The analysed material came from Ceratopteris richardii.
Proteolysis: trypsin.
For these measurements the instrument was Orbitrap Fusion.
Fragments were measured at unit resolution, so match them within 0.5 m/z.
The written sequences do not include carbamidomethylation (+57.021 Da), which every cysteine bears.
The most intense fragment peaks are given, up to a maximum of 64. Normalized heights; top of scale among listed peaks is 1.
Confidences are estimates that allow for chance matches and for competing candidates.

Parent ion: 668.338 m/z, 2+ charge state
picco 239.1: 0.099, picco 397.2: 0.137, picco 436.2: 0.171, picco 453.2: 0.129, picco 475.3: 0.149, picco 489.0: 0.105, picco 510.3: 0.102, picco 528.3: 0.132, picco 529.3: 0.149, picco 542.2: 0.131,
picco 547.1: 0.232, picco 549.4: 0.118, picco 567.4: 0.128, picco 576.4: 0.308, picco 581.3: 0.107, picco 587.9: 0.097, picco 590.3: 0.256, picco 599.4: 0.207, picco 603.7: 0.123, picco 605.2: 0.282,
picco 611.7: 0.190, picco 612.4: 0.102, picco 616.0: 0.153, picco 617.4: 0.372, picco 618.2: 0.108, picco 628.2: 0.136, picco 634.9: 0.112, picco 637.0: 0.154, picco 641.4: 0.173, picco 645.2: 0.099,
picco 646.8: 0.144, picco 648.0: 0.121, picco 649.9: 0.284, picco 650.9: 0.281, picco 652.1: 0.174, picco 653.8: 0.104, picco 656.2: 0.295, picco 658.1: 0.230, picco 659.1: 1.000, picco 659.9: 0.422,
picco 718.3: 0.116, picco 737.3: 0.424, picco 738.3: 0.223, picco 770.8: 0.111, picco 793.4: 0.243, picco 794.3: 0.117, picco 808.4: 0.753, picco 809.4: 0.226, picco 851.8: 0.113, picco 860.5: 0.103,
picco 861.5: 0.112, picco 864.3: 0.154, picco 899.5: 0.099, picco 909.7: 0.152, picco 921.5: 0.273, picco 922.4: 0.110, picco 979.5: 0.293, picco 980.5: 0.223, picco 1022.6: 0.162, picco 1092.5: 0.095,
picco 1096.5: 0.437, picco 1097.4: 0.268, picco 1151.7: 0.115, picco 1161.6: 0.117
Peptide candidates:
- IAETLAFDYHR 99%
PTMs: none | Intensity explained: 38% | Backbone bonds with an ion: 8 of 10 | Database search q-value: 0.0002 | Source protein: UDP-glucuronate decarboxylase (KP509_16G012500, A0A8T2T2D1) | Position in protein: 178-188 | Taxon: Ceratopteris richardii | Observed mass: 1334.661 Da | Order taken from the database: I1-A2, Y9-H10
Marked peaks: b4-18 = 397.2, y3 = 475.3, b5-18 = 510.3, b5 = 528.3, y9(2+) = 576.4, b6-18 or b10(2+) = 581.3, y4 = 590.3, b6 = 599.4, precursor-18(2+) = 659.1, y5 = 737.3, y5+i = 738.3, y6 = 808.4, y6+i = 809.4, b8 = 861.5, y7 = 921.5, y7+i = 922.4, y8 = 1022.6, y9 = 1151.7, b10 = 1161.6